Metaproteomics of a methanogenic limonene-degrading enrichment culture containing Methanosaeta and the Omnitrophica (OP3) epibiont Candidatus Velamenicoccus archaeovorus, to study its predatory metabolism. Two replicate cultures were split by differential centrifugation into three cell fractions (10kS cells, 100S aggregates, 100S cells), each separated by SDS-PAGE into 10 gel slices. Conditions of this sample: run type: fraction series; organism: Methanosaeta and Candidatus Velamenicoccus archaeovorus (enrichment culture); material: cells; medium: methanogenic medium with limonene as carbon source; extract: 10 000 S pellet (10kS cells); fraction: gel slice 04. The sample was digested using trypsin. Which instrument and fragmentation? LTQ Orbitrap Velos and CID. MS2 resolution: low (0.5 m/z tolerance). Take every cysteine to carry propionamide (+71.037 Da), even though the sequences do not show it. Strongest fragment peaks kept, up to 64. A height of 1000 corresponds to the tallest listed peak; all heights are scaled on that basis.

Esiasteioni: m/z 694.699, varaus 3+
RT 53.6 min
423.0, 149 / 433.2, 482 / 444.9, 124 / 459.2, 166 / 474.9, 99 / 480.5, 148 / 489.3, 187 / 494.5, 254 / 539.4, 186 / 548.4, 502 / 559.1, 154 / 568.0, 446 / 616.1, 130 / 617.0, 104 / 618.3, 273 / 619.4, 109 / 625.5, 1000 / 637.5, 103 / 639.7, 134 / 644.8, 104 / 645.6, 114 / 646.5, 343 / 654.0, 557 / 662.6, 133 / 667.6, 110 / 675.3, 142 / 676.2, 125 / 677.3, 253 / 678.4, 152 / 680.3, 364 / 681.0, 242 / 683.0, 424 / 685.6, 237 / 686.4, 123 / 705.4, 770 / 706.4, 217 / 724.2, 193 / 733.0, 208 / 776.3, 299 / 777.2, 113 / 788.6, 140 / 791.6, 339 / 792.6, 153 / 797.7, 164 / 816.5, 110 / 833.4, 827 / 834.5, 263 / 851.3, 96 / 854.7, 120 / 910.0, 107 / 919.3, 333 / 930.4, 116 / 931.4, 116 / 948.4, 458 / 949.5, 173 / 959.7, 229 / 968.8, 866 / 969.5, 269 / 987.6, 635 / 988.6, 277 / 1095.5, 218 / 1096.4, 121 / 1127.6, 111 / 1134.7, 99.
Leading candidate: VLGLHVATPVFDGASENEVK
Estimated probability: 99%
PTMs: none | Intensity explained: 65% | Cleavages seen: 12 of 19 | Observed mass: 2081.075 Da | Residues whose order the peaks leave open: V1-T8
Peak labels:
489.3 y4
618.3 y5
705.4 y6
776.3 y7
833.4 y8
948.4 y9
474.9 y9++
1095.5 y10
548.4 y10++
646.5 y12++
791.6 b8
444.9 b9++
987.6 b10
494.5 b10++
1134.7 b11
568.0 b11++
625.5 b12++
654.0 b13++
733.0 b15++
797.7 b16++
854.7 b17++
919.3 b18++
968.8 b19++
788.6 b16-H2O++
706.4 y6 M+1
777.2 y7 M+1
792.6 b8 M+1
834.5 y8 M+1
949.5 y9 M+1
988.6 b10 M+1
1096.4 y10 M+1